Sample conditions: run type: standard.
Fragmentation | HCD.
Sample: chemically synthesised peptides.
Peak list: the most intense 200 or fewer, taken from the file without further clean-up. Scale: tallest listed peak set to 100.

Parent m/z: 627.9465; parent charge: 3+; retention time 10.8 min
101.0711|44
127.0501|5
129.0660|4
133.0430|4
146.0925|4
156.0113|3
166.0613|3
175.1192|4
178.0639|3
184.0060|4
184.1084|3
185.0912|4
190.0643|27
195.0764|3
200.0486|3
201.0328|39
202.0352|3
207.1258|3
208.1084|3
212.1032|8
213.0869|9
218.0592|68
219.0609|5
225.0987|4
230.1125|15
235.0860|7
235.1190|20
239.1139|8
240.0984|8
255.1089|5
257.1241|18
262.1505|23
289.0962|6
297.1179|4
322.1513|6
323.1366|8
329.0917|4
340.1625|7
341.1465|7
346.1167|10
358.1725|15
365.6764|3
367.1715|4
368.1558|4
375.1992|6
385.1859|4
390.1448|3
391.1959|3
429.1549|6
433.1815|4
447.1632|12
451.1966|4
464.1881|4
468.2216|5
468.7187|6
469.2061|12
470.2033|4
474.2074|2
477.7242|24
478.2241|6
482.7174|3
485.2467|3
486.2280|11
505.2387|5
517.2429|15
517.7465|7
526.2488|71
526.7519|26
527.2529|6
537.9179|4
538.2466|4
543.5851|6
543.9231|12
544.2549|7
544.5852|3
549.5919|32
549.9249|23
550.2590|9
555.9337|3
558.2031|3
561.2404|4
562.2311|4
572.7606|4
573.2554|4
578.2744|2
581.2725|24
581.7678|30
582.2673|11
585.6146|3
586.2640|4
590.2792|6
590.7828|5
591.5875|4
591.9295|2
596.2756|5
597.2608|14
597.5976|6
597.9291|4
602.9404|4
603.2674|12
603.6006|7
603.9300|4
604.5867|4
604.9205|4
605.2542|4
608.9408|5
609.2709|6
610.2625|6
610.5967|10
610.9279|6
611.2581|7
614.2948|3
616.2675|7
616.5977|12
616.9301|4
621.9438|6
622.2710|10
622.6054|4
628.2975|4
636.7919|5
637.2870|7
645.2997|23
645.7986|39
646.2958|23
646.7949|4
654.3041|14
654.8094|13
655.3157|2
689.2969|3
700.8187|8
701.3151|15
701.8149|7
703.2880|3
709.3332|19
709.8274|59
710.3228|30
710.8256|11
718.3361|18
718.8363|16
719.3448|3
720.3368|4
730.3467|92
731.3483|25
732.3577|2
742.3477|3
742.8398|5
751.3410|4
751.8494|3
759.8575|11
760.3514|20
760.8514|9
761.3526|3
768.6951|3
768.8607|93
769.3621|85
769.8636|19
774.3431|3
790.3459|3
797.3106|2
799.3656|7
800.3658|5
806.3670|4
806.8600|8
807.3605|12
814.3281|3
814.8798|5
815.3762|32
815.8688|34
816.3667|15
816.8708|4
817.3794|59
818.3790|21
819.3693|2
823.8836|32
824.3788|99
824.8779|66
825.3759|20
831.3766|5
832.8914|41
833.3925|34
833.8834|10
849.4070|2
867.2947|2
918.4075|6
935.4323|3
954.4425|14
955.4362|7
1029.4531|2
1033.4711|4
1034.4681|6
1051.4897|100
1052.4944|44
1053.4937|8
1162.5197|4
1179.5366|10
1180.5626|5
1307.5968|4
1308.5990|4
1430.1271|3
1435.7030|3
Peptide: GC(+57.02)QTQQQPHSPQNESR
Confidence: very strong
Molecular formula: C73H116N28O29S
Precursor error: -0.4 ppm
Intensity explained: 73%
Assignments:
101.0711	immonium Q
133.0430	immonium C(cam)
175.1192	y1
185.0912	internal SP
190.0643	a2
200.0486	b2-H2O
207.1258	internal PH-CO
212.1032	internal QT-H2O
218.0592	b2
219.0609	b2 isotope
225.0987	internal HS
230.1125	internal QT
235.1190	internal PH
257.1241	internal QQ
262.1505	y2
289.0962	internal C(+57.02)Q
322.1513	internal PHS
329.0917	b3-NH3
340.1625	internal PQN
346.1167	b3
358.1725	internal QTQ
365.6764	y6++
385.1859	internal QQQ
390.1448	internal C(+57.02)QT
391.1959	y3
429.1549	b4-H2O
447.1632	b4
468.7187	y8-H2O++
469.2061	y8-NH3++
477.7242	y8++
478.2241	y8++ isotope
486.2280	internal QTQQ
505.2387	y4
517.2429	y9-H2O++
517.7465	y9-H2O++ isotope
526.2488	y9++
526.7519	y9++ isotope
527.2529	y9++ 2nd isotope
558.2031	b5-NH3
581.2725	y10-H2O++
581.7678	y10-NH3++
582.2673	y10-NH3++ isotope
590.2792	y10++
590.7828	y10++ isotope
608.9408	y15+++
609.2709	y15+++ isotope
616.2675	y5-NH3
621.9438	precursor-H2O+++
622.2710	precursor-NH3+++
622.6054	precursor-NH3+++ isotope
645.2997	y11-H2O++
645.7986	y11-NH3++
646.2958	y11-NH3++ isotope
646.7949	y11-NH3++ 2nd isotope
654.3041	y11++
654.8094	y11++ isotope
655.3157	y11++ 2nd isotope
689.2969	b12++
703.2880	b6
709.3332	y12-H2O++
709.8274	y12-NH3++
710.3228	y12-NH3++ isotope
710.8256	y12-NH3++ 2nd isotope
718.3361	y12++
718.8363	y12++ isotope
730.3467	y6
731.3483	y6 isotope
732.3577	y6 2nd isotope
759.8575	y13-H2O++
760.3514	y13-NH3++
760.8514	y13-NH3++ isotope
761.3526	y13-NH3++ 2nd isotope
768.8607	y13++
769.3621	y13++ isotope
769.8636	y13++ 2nd isotope
799.3656	y7-H2O
800.3658	y7-H2O isotope
817.3794	y7
818.3790	y7 isotope
823.8836	y14-H2O++
824.3788	y14-NH3++
824.8779	y14-NH3++ isotope
825.3759	y14-NH3++ 2nd isotope
832.8914	y14++
833.3925	y14++ isotope
954.4425	y8
1033.4711	y9-H2O
1034.4681	y9-NH3
1051.4897	y9
1052.4944	y9 isotope
1053.4937	y9 2nd isotope
1162.5197	y10-NH3
1179.5366	y10
1307.5968	y11
1308.5990	y11 isotope